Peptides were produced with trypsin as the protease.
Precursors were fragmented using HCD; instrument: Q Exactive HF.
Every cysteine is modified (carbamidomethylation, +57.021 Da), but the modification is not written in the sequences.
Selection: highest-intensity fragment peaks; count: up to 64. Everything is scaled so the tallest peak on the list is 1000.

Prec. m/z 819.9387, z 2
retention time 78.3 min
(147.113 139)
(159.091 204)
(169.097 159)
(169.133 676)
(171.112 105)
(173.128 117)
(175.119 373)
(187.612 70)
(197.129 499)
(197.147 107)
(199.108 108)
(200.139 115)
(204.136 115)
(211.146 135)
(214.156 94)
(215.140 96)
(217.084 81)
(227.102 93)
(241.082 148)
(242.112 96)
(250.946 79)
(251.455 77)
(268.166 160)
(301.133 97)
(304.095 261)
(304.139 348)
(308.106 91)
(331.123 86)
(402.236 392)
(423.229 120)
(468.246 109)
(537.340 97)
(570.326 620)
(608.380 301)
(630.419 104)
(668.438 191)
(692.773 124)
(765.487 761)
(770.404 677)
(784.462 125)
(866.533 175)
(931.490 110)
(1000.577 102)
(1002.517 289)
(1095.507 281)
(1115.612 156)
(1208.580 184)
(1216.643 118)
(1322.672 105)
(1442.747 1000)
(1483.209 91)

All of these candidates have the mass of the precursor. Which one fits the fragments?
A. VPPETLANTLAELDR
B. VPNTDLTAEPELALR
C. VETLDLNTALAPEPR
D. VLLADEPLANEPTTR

Best fit: A

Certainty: 99%
Identified fragments: 175.119 is y1, 931.490 is y8, 1002.517 is y9, 1115.612 is y10, 1216.643 is y11, 1442.747 is y13, 770.404 is y14 2+, 197.129 is b2, 423.229 is b4, 169.133 is a2